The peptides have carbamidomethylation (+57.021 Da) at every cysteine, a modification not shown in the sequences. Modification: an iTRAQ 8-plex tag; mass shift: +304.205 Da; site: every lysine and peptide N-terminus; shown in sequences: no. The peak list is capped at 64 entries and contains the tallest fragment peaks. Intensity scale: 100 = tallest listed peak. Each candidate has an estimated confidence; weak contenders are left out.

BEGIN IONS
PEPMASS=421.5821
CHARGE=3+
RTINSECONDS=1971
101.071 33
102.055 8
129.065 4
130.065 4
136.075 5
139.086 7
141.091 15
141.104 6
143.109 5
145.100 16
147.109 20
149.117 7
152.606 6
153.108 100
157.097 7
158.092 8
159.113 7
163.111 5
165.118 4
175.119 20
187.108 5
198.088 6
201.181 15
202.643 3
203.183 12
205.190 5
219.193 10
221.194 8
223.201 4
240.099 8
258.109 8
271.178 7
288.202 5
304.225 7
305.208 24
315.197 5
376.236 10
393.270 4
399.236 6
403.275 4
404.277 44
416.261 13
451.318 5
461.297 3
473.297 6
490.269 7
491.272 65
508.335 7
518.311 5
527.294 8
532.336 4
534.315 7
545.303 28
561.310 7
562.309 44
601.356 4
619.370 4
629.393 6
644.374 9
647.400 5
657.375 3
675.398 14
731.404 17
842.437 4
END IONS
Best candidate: VQSVEQIR (prob. 99%)
Mods: only the fixed ones
Mass error: -4.1 ppm
Matched intensity: 29%
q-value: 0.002
Observed mass: 1261.724 Da
Fragment annotation: 404.277 (b1); 101.071 (Q immonium); 545.303 (y4); 175.119 (y1); 731.404 (y6); 416.261 (y3); 644.374 (y5); 527.294 (y4-18); 158.092 (y1-17); 102.055 (E immonium); 271.178 (y2-17); 399.236 (y3-17); 288.202 (y2); 601.356 (b3-18); 532.336 (b2); 842.437 (y7-17); 619.370 (b3)

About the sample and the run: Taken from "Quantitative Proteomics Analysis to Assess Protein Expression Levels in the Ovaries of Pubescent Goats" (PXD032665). The sample was obtained from Capra hircus. Recorded for this sample: strain: Anhui white goat; material: ovary; itraq mix: prepubertal and pubertal ovaries. Digestion was done with trypsin. Recorded on Q Exactive HF.